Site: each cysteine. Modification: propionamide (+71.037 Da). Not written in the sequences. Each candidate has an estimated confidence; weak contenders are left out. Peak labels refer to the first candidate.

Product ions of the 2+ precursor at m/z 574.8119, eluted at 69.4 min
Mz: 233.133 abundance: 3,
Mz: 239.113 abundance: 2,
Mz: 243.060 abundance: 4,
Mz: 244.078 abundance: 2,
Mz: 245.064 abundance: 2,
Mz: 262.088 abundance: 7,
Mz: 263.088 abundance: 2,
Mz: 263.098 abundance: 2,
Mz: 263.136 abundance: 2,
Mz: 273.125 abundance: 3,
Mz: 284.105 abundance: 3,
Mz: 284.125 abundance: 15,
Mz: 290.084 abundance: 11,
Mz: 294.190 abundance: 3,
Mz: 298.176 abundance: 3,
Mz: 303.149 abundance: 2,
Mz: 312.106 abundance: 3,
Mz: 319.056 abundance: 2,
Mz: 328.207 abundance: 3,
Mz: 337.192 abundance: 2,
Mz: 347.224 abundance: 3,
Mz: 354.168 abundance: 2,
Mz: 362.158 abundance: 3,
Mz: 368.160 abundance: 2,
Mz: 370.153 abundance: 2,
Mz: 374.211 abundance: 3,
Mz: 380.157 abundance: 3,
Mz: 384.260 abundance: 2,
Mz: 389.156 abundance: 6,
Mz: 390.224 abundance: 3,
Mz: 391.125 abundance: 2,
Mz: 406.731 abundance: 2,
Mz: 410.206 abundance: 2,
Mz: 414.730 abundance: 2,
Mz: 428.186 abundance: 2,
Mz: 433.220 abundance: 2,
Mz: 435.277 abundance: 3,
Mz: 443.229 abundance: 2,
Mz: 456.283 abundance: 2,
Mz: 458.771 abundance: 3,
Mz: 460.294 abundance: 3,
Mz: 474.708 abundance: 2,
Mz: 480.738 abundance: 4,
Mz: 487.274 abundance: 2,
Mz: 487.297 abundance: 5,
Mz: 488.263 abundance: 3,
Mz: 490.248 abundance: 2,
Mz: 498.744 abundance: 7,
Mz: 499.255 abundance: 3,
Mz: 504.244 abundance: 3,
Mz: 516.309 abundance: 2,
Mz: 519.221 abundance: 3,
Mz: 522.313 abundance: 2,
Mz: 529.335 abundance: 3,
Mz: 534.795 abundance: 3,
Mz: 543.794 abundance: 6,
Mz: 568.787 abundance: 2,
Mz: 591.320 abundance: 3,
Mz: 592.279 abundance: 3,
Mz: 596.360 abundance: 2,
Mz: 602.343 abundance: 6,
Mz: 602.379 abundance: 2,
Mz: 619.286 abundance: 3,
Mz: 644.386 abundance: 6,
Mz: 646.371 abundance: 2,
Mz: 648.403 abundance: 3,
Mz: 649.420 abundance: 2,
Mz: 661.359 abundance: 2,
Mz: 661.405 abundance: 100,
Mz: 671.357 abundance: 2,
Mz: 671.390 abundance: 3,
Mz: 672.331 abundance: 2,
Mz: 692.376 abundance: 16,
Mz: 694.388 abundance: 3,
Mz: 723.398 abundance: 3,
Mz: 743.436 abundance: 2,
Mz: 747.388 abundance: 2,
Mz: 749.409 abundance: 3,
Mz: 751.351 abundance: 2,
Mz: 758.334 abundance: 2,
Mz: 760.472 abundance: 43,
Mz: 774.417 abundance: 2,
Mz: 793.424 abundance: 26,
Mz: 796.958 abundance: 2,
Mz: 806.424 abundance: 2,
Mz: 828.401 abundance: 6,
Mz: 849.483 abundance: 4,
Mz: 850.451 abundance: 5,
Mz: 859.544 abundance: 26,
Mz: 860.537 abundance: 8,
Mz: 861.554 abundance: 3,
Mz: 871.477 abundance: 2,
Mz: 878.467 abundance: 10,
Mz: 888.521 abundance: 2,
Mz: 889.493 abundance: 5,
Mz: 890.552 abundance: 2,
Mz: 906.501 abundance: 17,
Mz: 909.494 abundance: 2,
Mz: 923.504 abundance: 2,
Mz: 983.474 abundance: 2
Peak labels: 661.41: y5, 760.47: y6, 859.54: y7, 290.08: b2, 389.16: b3, 384.26: y3-NH3, 644.39: y5-NH3, 743.44: y6-NH3, 262.09: a2, 374.21: int PYL, 487.30: int PYLL
Top candidate: DCVVPYLLR (fairly confident, 90%)
PTMs: only the fixed ones | Bond coverage: 3 of 8 | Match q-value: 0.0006 | Taxon: Homo sapiens | Observed mass: 1147.609 Da | Residues the ladder does not order: D1-C2, P5-R9

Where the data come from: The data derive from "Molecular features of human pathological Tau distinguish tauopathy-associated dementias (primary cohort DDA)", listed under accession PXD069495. The analysed material came from Homo sapiens. Protease used: trypsin. The mass spectrometer used for acquisition was timsTOF Pro.